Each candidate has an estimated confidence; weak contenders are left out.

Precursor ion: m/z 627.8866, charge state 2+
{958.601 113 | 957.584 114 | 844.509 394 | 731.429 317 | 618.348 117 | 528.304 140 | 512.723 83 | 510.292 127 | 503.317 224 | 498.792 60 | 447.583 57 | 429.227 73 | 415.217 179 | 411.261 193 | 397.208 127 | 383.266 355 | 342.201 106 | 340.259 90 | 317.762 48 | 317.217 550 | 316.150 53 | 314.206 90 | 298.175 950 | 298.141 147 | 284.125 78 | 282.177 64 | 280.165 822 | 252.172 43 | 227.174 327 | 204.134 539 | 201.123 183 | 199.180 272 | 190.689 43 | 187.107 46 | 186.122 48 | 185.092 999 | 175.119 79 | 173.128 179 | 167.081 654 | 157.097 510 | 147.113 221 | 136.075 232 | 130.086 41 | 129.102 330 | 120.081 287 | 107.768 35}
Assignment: PSLIILDSVIGK
Assignment confidence: firm, 99%
PTMs: none; Precursor error: -0.7 ppm; Backbone bonds with an ion: 9 of 11; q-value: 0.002; Measured neutral mass: 1253.759 Da
Peak identities:
m/z 147.113: y1
m/z 204.134: y2
m/z 317.217: y3
m/z 503.317: y5
m/z 618.348: y6
m/z 731.429: y7
m/z 844.509: y8
m/z 957.584: y9
m/z 185.092: b2
m/z 298.175: b3
m/z 411.261: b4
m/z 129.102: y1-H2O
m/z 130.086: y1-NH3
m/z 186.122: y2-H2O
m/z 187.107: y2-NH3
m/z 167.081: b2-H2O
m/z 280.165: b3-H2O
m/z 157.097: a2
m/z 383.266: a4
m/z 173.128: internal SL-CO
m/z 199.180: internal LI-CO
m/z 201.123: internal SL
m/z 227.174: internal LI
m/z 298.141: internal LDS-H2O
m/z 314.206: internal SLI
m/z 316.150: internal LDS
m/z 340.259: internal LII
m/z 342.201: internal ILD
m/z 415.217: internal LDSV

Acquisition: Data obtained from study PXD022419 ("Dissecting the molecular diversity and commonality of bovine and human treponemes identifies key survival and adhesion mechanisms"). Sample conditions: material: cell pellet. Protease for the digest: trypsin. Instrument | Q Exactive.